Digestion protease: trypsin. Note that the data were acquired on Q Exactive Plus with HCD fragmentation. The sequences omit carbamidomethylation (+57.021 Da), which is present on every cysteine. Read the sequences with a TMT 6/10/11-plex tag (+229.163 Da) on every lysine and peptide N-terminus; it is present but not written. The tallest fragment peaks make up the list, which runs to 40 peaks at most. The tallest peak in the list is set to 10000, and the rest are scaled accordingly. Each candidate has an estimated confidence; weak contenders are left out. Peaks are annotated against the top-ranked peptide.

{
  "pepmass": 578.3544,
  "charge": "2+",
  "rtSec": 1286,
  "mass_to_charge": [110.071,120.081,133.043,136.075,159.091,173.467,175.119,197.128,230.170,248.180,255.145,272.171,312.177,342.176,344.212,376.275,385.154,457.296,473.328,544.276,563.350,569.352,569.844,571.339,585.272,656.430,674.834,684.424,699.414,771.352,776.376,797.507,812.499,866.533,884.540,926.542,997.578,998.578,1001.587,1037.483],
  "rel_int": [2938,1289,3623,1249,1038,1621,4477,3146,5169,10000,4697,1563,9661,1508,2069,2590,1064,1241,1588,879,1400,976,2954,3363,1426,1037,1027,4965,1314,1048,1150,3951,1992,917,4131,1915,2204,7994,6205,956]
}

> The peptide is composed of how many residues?
8 residues in total.

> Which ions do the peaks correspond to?
tag ion = 230.170, b4 = 684.424, y2-NH3 = 255.145, y1 = 175.119, b6 = 884.540, b5 = 797.507, b3 = 571.339, precursor-NH3++ = 569.844, b1 = 344.212, y7 = 812.499, y2 = 272.171, y3-NH3 = 342.176, y6 = 699.414, b2 = 457.296, a4 = 656.430, precursor-H2O++ = 569.352, b6-H2O = 866.533

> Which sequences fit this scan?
{"NLNILSPR": "secure, 99%"}

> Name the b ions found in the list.
b1, b2, b3, b4, b5 and b6.

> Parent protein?
mRNA export factor MEX67 (CTHT_0059630, G0SET4, Chaetomium thermophilum), residues 435 to 442.

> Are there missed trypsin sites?
None were missed.